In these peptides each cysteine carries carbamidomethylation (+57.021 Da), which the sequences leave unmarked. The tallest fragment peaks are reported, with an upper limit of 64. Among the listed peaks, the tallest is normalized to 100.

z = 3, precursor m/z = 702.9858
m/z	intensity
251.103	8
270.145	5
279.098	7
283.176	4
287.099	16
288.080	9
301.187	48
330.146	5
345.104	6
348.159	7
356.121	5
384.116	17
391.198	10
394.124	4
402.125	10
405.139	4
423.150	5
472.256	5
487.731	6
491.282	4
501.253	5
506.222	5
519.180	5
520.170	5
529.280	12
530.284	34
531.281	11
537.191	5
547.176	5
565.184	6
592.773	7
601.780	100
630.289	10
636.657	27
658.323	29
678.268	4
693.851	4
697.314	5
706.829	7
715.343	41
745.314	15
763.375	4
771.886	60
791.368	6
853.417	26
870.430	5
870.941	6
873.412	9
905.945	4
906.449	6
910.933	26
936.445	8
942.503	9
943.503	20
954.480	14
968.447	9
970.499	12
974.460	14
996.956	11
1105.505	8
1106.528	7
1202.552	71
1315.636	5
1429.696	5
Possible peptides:
#1 GGGDDYLNLPMTKDEYYR | 0.99
Theoretical neutral mass: 2105.9364 Da | Explained intensity: 66% | Species: Myxococcus xanthus | Precursor neutral mass: 2105.936 Da
Peak annotations:
251.103: int. DY-CO
279.098: int. DY
287.099: b4
330.146: int. PMT
345.104: int. GGDD
384.116: b5-H2O
391.198: int. YLN
394.124: int. DDY
402.125: b5
487.731: y7^2+
506.222: int. DYLN
537.191: a6
547.176: b6-H2O
565.184: b6
592.773: y9-H2O^2+
601.780: y9^2+
630.289: y4
658.323: y10^2+
678.268: b7
697.314: prec-NH3^3+
706.829: y11-NH3^2+
715.343: y11^2+
745.314: y5
763.375: y12-NH3^2+
771.886: y12^2+
853.417: y13^2+
873.412: y6
910.933: y14^2+
968.447: y15^2+
974.460: y7
996.956: y16^2+
1105.505: y8
1202.552: y9
1315.636: y10

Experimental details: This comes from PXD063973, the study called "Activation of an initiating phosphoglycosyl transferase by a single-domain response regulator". The sample was taken from Myxococcus xanthus DK 1622. Sample conditions: strain: DK1622 background; material: cells. Proteins were proteolysed with trypsin. Instrument: Orbitrap Exploris 480, HCD.